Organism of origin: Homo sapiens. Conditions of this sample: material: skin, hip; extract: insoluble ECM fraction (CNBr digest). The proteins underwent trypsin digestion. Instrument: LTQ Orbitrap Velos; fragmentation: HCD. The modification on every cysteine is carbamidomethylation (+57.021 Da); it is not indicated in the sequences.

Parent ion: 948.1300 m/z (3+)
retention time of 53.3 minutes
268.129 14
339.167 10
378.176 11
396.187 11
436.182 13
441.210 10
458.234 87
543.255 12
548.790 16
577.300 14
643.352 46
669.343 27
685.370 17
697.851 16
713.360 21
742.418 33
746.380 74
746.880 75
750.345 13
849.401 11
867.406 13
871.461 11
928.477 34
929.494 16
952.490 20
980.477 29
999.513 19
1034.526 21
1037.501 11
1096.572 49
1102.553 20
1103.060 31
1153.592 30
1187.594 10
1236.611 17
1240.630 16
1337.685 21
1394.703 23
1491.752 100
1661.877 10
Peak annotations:
458.234,y4
643.352,y6
742.418,y7
871.461,y8
928.477,y9
999.513,y10
1096.572,y11
548.790,y11^2+
1153.592,y12
577.300,y12^2+
1240.630,y13
1337.685,y14
669.343,y14^2+
1394.703,y15
697.851,y15^2+
1491.752,y16
746.380,y16^2+
1661.877,y18
1102.553,y23^2+
1187.594,y25^2+
441.210,y4-NH3
268.129,GPP[Oxidation] internal
339.167,PGPS internal
396.187,QGPP[Oxidation] internal
543.255,PP[Oxidation]GFQ internal
746.880,y16^2+ isotope
1103.060,y23^2+ isotope
Best hit: GEQGPP[Oxidation]GPP[Oxidation]GFQGLPGPSGPAGEVGKPGER (prob. 0.65)
Measured neutral mass: 2841.368 Da